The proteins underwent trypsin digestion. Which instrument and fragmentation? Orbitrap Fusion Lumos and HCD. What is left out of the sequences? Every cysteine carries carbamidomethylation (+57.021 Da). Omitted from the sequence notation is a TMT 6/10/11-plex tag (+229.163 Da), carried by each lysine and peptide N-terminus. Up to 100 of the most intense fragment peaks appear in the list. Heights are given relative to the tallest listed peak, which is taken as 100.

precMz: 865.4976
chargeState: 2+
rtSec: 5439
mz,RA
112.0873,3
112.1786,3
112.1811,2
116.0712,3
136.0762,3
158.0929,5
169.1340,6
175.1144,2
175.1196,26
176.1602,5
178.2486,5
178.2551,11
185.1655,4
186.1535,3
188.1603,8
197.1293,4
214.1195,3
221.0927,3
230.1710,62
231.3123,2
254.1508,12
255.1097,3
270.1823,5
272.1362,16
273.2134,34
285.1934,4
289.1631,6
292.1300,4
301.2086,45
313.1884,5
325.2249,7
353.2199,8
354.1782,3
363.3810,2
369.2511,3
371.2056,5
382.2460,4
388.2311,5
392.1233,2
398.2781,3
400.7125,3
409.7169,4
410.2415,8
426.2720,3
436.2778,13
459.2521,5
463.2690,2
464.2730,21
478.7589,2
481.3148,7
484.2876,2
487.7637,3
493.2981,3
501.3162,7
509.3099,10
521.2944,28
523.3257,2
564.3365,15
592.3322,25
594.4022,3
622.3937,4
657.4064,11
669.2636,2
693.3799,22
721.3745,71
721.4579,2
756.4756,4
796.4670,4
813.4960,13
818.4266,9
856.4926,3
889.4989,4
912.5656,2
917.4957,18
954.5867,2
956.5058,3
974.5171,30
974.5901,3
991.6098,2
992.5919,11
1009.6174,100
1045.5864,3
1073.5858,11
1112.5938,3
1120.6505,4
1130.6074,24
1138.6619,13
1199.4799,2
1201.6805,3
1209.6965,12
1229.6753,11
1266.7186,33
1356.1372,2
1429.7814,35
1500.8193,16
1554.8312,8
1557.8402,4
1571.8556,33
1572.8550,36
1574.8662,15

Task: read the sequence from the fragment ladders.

Precursor m/z = 865.4976, charge = 2+, neutral mass = 1728.981 Da.

y series | from C-terminus | start H2O + H+ (19.018):
y1 175.1196: +156.1018 = R
y2 289.1631: +114.0435 = N
y3 388.2311: +99.0680 = V
y4 501.3162: +113.0851 = L/I
y? 657.4064: +156.0902 = a gap that may be R, or G + V (this step gives no order)
y? 756.4756: +99.0692 = V
y? 813.4960: +57.0204 = G
y? 912.5656: +99.0696 = V
y? 1009.6174: +97.0518 = P
y? 1138.6619: +129.0445 = E
y? 1209.6965: +71.0346 = A
y? 1266.7186: +57.0221 = G
y? 1429.7814: +163.0628 = Y
From the last y ion up to MH+: 300.21 = A with the terminal +229.16

Start at 1.007 (a proton) and follow the b series from the N-terminus:
b1 301.2086: +300.2013 = A with the terminal +229.16
b2 464.2730: +163.0644 = Y
b3 521.2944: +57.0214 = G
b4 592.3322: +71.0378 = A
b5 721.3745: +129.0423 = E
b6 818.4266: +97.0521 = P
b7 917.4957: +99.0691 = V
b8 974.5171: +57.0214 = G
b9 1073.5858: +99.0687 = V
b10 1130.6074: +57.0216 = G
b11 1229.6753: +99.0679 = V

The spectrum matches AYGAEPVGVGVLVNR, whose calculated mass is 1728.973 Da. The masses do not tell L from I, so that choice is not read from the ladders.

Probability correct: 0.99
Fragment matches: [(112.0873, "immonium R-NH3"), (136.0762, "immonium Y"), (158.0929, "y1-NH3"), (169.1340, "internal PV-CO"), (175.1196, "y1"), (197.1293, "internal PV"), (214.1195, "internal VN"), (221.0927, "internal YG"), (230.1710, "tag ion"), (254.1508, "internal PVG"), (270.1823, "internal GVL"), (272.1362, "y2-NH3"), (273.2134, "a1"), (289.1631, "y2"), (292.1300, "internal YGA"), (301.2086, "b1"), (313.1884, "internal VGVG"), (353.2199, "internal PVGV"), (369.2511, "internal VGVL"), (371.2056, "y3-NH3"), (388.2311, "y3"), (410.2415, "internal PVGVG"), (426.2720, "internal VLVN"), (436.2778, "a2"), (464.2730, "b2"), (484.2876, "y4-NH3"), (493.2981, "a3"), (501.3162, "y4"), (509.3099, "internal PVGVGV"), (521.2944, "b3"), (564.3365, "a4"), (592.3322, "b4"), (657.4064, "y6"), (693.3799, "a5"), (721.3745, "b5"), (756.4756, "y7"), (796.4670, "y8-NH3"), (813.4960, "y8"), (818.4266, "b6"), (856.4926, "precursor-H2O^2"), (889.4989, "a7"), (912.5656, "y9"), (917.4957, "b7"), (956.5058, "b8-H2O"), (974.5171, "b8"), (992.5919, "y10-NH3"), (1009.6174, "y10"), (1045.5864, "a9"), (1073.5858, "b9"), (1112.5938, "b10-H2O"), (1120.6505, "y11-H2O"), (1130.6074, "b10"), (1138.6619, "y11"), (1201.6805, "a11"), (1209.6965, "y12"), (1229.6753, "b11"), (1266.7186, "y13"), (1429.7814, "y14")]